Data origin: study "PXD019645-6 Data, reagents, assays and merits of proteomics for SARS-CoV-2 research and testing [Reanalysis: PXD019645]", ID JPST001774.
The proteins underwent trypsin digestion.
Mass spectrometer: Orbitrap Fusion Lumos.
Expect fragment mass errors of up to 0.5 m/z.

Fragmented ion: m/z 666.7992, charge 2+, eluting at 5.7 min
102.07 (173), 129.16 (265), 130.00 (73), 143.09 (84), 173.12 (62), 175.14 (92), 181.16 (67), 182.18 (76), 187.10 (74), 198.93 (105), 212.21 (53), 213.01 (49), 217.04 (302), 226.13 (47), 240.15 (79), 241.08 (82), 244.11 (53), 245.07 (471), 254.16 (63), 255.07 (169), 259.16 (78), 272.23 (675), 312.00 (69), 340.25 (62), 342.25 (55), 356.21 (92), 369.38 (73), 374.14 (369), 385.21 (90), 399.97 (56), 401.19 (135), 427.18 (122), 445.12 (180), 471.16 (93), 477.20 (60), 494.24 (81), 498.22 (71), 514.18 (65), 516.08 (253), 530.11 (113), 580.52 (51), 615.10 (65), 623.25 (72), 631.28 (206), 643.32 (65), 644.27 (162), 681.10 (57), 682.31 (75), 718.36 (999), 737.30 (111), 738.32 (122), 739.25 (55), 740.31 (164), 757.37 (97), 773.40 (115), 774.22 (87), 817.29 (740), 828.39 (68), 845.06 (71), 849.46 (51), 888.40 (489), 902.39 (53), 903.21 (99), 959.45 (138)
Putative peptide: DEEAAVSTEEPR
Match confidence: 99%
Molecular formula: C53H85N15O25
Calculated monoisotopic mass: 1331.5841 Da
Error: -0.2 ppm
Matched intensity: 62%
Cleavages seen: 10 of 11
Order taken from the database: D1-E2
Peak labels:
mz,ion
175.14,y1+
272.23,y2+
401.19,y3+
530.11,y4+
631.28,y5+
718.36,y6+
817.29,y7+
888.40,y8+
959.45,y9+
245.07,b2+
374.14,b3+
445.12,b4+
516.08,b5+
615.10,b6+
254.16,y2-H2O+
255.07,y2-NH3+
471.16,y9-H2O++
356.21,b3-H2O+
427.18,b4-H2O+
498.22,b5-H2O+
217.04,a2+